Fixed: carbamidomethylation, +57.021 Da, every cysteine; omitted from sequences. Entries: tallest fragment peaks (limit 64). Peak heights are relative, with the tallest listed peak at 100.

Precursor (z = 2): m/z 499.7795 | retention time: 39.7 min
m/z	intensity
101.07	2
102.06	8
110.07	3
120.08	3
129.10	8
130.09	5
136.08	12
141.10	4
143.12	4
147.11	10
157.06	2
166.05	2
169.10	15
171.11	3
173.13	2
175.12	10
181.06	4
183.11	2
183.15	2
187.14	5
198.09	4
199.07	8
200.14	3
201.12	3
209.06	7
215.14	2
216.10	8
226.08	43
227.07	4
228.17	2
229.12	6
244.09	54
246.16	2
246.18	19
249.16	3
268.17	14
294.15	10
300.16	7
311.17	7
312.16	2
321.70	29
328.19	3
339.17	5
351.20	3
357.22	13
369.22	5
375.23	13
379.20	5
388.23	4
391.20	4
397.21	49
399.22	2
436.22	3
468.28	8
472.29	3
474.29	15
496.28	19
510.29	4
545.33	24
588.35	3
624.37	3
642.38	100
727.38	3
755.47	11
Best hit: ENLPAVEVK (99%)
Theoretical neutral mass: 997.5444 Da
Mass error: +0.0 ppm
Intensity explained: 79%
Backbone bonds with an ion: 7 of 8
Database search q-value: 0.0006
Protein: Pregnancy zone protein-like isoform X1 (LOC113922136, A0A6J2D000)
Protein positions: 722-730
Organism: Zalophus californianus
Measured neutral mass: 997.544 Da
Assigned peaks: 147.11 y1 +K | 246.18 y2 +V | 375.23 y3 +E | 474.29 y4 +V | 545.33 y5 +A | 642.38 y6 +P | 321.70 y6++ | 755.47 y7 +L | 244.09 b2 +EN | 129.10 y1-H2O | 130.09 y1-NH3 | 228.17 y2-H2O | 357.22 y3-H2O | 624.37 y6-H2O | 226.08 b2-H2O | 227.07 b2-NH3 | 339.17 b3-H2O | 436.22 b4-H2O | 102.06 a1 | 216.10 a2 | 141.10 internal-PA-CO | 143.12 internal-AV-CO | 169.10 internal-PA | 171.11 internal-AV | 201.12 internal-VE-CO | 229.12 internal-VE | 268.17 internal-PAV | 300.16 internal-AVE | 328.19 internal-VEV | 397.21 internal-PAVE | 399.22 internal-AVEV | 496.28 internal-PAVEV

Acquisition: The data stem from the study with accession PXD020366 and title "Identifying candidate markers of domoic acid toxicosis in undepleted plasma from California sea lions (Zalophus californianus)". organism=Zalophus californianus. Experimental condition: material: plasma, undepleted. Proteolytic enzyme: trypsin. Source instrument: Orbitrap Fusion Lumos.